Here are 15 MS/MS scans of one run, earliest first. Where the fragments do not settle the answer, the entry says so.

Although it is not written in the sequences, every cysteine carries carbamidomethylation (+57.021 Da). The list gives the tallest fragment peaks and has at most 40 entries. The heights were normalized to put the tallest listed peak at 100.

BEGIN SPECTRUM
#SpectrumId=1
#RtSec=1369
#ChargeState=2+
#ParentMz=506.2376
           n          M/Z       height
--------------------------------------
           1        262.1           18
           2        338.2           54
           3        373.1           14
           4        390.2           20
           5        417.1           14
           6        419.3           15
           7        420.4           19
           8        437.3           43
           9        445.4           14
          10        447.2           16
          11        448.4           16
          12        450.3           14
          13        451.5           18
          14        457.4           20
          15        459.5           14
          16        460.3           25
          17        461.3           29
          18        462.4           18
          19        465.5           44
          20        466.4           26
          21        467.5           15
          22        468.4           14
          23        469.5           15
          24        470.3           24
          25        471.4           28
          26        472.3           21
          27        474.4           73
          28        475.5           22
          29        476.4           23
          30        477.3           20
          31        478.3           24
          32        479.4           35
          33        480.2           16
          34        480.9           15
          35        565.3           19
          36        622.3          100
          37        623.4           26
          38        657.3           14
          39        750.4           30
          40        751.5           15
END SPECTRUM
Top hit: M(ox)NQGQVYR
Probability correct: 0.99
Alternative assignments: none
Peak identities:
262.1: b2
338.2: y2
373.1: b3-NH3
390.2: b3
419.3: y3-H2O
437.3: y3
447.2: b4
565.3: y4
622.3: y5
623.4: y5 13C
750.4: y6
751.5: y6 13C

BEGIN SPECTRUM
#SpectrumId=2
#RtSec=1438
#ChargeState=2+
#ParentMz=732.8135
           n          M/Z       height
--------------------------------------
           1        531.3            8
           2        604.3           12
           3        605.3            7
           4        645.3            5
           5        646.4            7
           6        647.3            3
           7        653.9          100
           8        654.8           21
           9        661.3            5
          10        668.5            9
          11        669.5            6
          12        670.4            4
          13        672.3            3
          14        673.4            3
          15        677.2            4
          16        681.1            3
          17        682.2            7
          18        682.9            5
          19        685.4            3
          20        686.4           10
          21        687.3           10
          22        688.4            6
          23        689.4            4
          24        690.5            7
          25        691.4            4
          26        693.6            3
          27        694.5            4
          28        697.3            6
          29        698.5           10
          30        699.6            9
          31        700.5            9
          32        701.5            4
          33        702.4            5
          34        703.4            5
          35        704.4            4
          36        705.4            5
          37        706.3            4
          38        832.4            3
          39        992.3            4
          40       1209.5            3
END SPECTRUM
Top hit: GTPGCCADDVKER
Probability correct: 0.95
Alternative assignments: none
Peak identities:
531.3: y4
646.4: y5
647.3: y5 13C
653.9: y11^2
686.4: b7-H2O
832.4: y7
992.3: y8
1209.5: y10

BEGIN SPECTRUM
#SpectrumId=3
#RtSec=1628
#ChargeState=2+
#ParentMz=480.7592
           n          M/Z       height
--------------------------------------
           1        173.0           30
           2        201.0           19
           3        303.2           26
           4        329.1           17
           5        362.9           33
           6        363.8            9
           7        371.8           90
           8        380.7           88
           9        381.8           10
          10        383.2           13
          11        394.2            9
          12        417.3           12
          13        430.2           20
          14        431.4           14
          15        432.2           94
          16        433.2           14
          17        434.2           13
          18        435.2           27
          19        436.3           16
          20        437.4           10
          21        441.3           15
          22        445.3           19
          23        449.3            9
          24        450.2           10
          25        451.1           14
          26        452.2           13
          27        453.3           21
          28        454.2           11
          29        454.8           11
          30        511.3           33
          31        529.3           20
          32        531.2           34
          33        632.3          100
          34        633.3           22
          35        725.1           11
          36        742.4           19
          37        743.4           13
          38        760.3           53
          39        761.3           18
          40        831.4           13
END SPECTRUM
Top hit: SLQTVEQR
Probability correct: 0.95
Alternative assignments: none
Peak identities:
173.0: a2
201.0: b2
303.2: y2
329.1: b3
371.8: y6-H2O^2
380.7: y6^2
430.2: b4
432.2: y3
433.2: y3 13C
511.3: b5-H2O
529.3: b5
531.2: y4
632.3: y5
633.3: y5 13C
742.4: y6-H2O
760.3: y6
761.3: y6 13C

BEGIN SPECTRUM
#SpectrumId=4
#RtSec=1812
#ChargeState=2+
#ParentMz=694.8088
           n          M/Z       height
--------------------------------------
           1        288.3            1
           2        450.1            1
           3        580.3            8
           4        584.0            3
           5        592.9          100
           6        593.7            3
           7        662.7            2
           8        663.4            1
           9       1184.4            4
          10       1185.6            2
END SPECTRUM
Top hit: GM(ox)PPNTNEEDLR
Probability correct: 0.60
Alternative assignments: none
Peak identities:
288.3: y2
584.0: y10-H2O^2
592.9: y10^2
1184.4: y10
1185.6: y10 13C

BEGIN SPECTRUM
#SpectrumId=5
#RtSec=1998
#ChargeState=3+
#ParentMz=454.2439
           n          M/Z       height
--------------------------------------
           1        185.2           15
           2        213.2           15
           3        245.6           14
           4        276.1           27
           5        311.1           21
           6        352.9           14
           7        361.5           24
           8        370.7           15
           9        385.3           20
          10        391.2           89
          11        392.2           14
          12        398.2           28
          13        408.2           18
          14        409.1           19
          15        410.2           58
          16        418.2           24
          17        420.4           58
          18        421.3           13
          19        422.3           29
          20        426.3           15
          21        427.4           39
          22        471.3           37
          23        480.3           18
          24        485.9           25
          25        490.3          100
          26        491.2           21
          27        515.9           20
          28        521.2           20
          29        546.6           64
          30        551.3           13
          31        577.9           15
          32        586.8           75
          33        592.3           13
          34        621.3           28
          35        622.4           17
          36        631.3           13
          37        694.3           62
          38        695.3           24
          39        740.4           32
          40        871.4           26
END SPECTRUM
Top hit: VAAAATAAAAATGSTR
Probability correct: 0.90
Alternative assignments: none
Peak identities:
276.1: y2
385.3: b10^2
420.4: y4
421.3: y4 13C
471.3: b12^2
515.9: y12-H2O^2
521.2: y5
592.3: y6
631.3: y15^2

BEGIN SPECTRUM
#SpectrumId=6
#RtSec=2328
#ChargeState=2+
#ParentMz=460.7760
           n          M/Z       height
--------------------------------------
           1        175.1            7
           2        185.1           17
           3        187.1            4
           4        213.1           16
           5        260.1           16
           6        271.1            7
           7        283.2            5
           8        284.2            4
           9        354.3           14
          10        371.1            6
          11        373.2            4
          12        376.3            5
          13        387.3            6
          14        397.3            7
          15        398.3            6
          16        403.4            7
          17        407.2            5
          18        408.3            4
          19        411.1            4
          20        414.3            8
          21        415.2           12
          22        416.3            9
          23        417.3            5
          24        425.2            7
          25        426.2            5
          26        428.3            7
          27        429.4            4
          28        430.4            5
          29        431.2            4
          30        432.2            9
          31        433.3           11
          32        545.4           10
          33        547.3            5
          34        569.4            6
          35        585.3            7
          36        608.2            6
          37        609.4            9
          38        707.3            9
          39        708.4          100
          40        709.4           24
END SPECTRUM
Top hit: VIYTSPIK
Probability correct: 0.60
Alternative assignments: none
Peak identities:
185.1: a2
213.1: b2
260.1: y2
376.3: b3
545.4: y5
708.4: y6
709.4: y6 13C

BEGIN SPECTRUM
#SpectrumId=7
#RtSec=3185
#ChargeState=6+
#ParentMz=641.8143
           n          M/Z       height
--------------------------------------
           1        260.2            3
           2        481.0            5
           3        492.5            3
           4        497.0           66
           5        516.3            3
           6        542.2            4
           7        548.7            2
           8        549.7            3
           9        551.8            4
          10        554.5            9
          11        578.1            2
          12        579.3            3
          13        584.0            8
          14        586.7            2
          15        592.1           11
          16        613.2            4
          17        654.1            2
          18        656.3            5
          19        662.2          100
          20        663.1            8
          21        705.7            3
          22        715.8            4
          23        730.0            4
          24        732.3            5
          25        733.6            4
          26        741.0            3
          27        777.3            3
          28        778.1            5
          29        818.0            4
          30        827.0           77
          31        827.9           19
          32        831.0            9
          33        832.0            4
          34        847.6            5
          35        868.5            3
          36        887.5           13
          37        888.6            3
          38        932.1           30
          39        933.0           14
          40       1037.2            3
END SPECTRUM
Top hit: SWREEGGENNLHSGVPLPLLNAM(ox)VHELTDDDKTR
Probability correct: 0.90
Alternative assignments: none
Peak identities:
260.2: y4^2
542.2: b4-NH3
662.2: y17^3
827.0: b15^2
831.0: y14^2
887.5: y15^2
932.1: b17^2
1037.2: b19^2

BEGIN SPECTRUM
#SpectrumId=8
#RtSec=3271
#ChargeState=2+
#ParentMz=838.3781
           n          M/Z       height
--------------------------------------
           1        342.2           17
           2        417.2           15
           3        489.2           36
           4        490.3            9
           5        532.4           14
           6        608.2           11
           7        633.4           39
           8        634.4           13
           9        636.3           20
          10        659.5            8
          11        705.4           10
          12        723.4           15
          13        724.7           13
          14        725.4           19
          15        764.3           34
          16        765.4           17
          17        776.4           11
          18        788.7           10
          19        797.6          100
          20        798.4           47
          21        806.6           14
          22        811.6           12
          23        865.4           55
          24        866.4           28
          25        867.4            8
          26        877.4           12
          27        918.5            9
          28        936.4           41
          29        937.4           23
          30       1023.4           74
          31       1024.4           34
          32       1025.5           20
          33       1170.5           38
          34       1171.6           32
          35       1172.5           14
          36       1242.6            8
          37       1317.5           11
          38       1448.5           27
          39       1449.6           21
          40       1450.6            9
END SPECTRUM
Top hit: QVMM(ox)FSATMTDELR
Probability correct: 0.95
Alternative assignments: none
Peak identities:
342.2: b3-NH3
417.2: y3
489.2: b4-NH3
490.3: b4-NH3 13C
532.4: y4
633.4: y5
634.4: y5 13C
636.3: b5-NH3
659.5: y11^2
723.4: b6-NH3
764.3: y6
765.4: y6 13C
865.4: y7
866.4: y7 13C
918.5: y8-H2O
936.4: y8
937.4: y8 13C
1023.4: y9
1024.4: y9 13C
1170.5: y10
1171.6: y10 13C
1242.6: b11-NH3
1317.5: y11
1448.5: y12
1449.6: y12 13C

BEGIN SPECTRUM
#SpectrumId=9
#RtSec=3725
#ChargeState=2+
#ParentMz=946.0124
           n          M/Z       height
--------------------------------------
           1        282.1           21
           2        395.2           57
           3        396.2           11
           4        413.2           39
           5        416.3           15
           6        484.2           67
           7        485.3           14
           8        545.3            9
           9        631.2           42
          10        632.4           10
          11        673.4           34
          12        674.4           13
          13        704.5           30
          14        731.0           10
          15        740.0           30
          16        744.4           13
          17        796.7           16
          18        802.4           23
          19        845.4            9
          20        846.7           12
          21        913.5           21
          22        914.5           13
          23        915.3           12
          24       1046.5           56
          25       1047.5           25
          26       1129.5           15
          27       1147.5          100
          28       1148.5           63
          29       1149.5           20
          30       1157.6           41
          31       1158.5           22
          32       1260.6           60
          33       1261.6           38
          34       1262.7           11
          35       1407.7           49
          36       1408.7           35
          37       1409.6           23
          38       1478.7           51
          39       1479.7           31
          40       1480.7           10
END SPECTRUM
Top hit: none found

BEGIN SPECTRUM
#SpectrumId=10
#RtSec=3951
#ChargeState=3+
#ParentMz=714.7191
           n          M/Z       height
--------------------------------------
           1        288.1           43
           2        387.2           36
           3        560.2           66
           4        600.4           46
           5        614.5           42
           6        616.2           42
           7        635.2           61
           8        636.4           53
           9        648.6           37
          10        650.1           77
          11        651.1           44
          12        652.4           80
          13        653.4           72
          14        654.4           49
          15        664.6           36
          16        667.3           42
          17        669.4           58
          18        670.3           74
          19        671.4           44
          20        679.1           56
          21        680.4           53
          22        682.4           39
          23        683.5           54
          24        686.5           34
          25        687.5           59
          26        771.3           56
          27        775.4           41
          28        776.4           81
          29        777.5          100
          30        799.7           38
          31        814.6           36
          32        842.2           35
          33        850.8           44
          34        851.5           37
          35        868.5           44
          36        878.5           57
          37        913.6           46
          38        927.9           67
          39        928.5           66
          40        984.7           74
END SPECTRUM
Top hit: VAEAESALAASEAQLSQVVLR
Probability correct: 0.90
Alternative assignments: none
Peak identities:
288.1: y2
387.2: y3
614.5: y5
686.5: y13^2
771.3: b8
814.6: y7
878.5: b18^2
913.6: b10
927.9: b19^2
984.7: b20^2

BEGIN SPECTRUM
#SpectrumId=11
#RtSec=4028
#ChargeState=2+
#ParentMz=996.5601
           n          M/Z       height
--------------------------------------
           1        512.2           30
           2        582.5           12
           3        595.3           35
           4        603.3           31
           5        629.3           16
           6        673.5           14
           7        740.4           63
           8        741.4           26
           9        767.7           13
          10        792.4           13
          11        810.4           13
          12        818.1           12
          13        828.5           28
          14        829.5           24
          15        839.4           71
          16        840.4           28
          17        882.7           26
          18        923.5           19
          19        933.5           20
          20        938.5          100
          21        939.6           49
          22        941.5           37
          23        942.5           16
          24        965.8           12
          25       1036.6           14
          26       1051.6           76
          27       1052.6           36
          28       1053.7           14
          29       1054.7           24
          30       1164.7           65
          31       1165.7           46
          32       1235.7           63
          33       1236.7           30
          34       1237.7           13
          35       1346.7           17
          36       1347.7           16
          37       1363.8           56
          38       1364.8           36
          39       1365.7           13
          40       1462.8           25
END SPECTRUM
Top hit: DIETAVQALIVVHSQQLK
Probability correct: 0.99
Alternative assignments: none
Peak identities:
512.2: b5-H2O
603.3: y5
629.3: b6
673.5: y12-H2O^2
740.4: y6
741.4: y6 13C
767.7: y14^2
810.4: b8-H2O
818.1: y15^2
828.5: b8
839.4: y7
840.4: y7 13C
882.7: y16^2
923.5: b9-H2O
938.5: y8
939.6: y8 13C
941.5: b9
942.5: b9 13C
1036.6: b10-H2O
1051.6: y9
1052.6: y9 13C
1054.7: b10
1164.7: y10
1165.7: y10 13C
1235.7: y11
1236.7: y11 13C
1346.7: y12-NH3
1347.7: y12-NH3 13C
1363.8: y12
1364.8: y12 13C
1462.8: y13

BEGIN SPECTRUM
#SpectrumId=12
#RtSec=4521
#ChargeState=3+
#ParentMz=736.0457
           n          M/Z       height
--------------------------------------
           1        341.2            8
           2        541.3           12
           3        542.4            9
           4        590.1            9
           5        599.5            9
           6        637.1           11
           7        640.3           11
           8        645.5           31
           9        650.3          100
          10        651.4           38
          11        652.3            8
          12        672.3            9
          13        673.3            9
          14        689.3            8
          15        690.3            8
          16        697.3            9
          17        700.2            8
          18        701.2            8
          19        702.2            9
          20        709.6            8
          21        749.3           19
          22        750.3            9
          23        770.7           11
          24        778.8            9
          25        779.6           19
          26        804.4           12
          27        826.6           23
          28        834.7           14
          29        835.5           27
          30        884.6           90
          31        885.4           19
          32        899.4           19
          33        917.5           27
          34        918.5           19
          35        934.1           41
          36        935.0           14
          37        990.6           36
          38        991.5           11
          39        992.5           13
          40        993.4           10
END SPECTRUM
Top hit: TVLLDDFLPTVNEVPCFAR
Probability correct: 0.90
Alternative assignments: none
Peak identities:
645.5: y11^2
650.3: y5
651.4: y5 13C
749.3: y6
750.3: y6 13C
804.4: b7
917.5: b8
918.5: b8 13C
992.5: y8
993.4: y8 13C

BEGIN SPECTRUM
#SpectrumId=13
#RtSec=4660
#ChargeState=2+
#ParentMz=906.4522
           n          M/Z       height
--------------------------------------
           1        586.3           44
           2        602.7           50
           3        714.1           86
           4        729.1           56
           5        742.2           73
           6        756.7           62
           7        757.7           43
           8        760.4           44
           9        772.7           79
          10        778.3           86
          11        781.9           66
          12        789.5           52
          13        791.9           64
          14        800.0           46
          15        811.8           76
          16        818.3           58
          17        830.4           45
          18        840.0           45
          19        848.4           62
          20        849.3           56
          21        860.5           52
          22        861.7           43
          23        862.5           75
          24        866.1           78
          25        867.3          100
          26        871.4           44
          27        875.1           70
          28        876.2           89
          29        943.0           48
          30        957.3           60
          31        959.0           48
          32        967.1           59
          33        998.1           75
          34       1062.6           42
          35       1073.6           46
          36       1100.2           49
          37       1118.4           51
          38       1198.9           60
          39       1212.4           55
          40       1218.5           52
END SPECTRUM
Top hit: no reliable match

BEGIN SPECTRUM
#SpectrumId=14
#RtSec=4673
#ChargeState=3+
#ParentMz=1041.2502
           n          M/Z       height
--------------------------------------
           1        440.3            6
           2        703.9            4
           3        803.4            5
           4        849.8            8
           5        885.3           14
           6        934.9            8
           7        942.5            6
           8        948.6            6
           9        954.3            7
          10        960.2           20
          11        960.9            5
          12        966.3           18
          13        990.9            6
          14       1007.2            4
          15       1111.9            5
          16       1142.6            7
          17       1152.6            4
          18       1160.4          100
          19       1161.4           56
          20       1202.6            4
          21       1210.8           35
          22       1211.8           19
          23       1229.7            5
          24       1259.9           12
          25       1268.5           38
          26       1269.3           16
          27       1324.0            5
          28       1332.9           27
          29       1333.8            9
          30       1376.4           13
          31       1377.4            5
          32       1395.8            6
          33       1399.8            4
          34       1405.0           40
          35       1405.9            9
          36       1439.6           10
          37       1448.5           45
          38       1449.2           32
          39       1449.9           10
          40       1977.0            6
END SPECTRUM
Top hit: ILSGSEDTPQLLVAAVQGLSSLGPVSVLDKK
Probability correct: 0.99
Alternative assignments: none
Peak identities:
440.3: b5-H2O
803.4: b8
849.8: y17^2
885.3: y18^2 or y8
934.9: y19^2
942.5: y9
966.3: y29^3
1111.9: y22^2
1142.6: y11
1160.4: y23^2
1210.8: y24^2
1229.7: y12
1268.5: y25^2
1332.9: y26^2
1376.4: y27^2
1395.8: y28-H2O^2
1399.8: y14
1405.0: y28^2
1439.6: y29-H2O^2
1448.5: y29^2

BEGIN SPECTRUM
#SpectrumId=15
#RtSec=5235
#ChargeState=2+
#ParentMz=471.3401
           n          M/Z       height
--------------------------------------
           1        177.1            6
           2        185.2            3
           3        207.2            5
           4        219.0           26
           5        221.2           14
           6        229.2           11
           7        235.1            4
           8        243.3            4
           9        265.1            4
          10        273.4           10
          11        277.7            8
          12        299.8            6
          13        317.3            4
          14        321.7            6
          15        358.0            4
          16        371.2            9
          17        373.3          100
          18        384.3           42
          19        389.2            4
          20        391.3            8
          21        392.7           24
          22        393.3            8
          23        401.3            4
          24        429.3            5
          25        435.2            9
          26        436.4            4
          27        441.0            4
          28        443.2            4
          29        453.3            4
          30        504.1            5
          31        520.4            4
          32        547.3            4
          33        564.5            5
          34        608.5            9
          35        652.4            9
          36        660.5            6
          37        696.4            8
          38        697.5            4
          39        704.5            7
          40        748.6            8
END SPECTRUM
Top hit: no confident match

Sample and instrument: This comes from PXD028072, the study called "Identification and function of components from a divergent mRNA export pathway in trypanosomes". Species: Trypanosoma cruzi Dm28c. Experimental condition: strain: Dm28c; treatment: pull-down bait TcSub2. Proteolysis: trypsin. The spectra were recorded on LTQ Orbitrap XL ETD. The fragment scans are low resolution (about ±0.5 m/z).